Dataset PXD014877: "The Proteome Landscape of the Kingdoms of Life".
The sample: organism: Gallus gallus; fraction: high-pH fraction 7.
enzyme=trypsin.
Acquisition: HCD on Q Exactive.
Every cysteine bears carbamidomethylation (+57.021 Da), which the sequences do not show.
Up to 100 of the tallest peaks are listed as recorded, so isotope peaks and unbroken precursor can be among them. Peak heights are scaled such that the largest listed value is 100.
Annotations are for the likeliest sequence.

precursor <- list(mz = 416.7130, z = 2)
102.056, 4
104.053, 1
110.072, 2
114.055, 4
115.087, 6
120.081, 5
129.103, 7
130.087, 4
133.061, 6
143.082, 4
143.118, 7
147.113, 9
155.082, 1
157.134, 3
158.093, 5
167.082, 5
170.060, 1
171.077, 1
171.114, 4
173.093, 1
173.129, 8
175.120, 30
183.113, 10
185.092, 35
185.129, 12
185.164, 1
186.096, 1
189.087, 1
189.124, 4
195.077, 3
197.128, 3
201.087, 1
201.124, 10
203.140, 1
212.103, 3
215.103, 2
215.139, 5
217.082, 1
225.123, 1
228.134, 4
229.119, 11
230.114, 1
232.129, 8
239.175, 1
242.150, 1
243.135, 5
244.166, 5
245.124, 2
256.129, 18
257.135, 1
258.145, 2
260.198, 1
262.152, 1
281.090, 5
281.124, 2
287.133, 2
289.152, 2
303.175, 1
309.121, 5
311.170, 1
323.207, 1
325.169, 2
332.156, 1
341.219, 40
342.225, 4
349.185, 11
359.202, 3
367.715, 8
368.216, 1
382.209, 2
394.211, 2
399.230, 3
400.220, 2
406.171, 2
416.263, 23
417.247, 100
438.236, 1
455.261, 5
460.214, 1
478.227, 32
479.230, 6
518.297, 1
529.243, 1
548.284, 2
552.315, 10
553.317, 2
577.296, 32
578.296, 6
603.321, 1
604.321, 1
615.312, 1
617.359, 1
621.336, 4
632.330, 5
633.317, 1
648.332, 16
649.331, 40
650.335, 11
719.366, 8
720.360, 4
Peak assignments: 175.120 y1, 262.152 y2, 349.185 y3, 478.227 y4, 577.296 y5, 289.152 y5 2+, 648.332 y6, 719.366 y7, 114.055 b1, 185.092 b2, 256.129 b3, 158.093 y1-NH3, 245.124 y2-NH3, 332.156 y3-NH3, 460.214 y4-H2O, 167.082 b2-H2O, 228.134 a3, 242.150 internal-AAV, 102.056 E immonium, 186.096 b2 M+1, 257.135 b3 M+1, 479.230 y4 M+1, 578.296 y5 M+1
Ranked matches:
#1 (ac)-AAAVESSR, 99%
PTMs: acetylation on the N-terminus; Molecular formula: C33H57N11O14; Calculated mass: 831.4086 Da; Precursor mass error: +3.4 ppm; Matched intensity: 33%; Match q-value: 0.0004; From protein: RRP15-like protein (RRP15, A0A8V0YN72); Taxon: Gallus gallus; Neutral mass: 831.411 Da; Order not fixed by the main ion series: none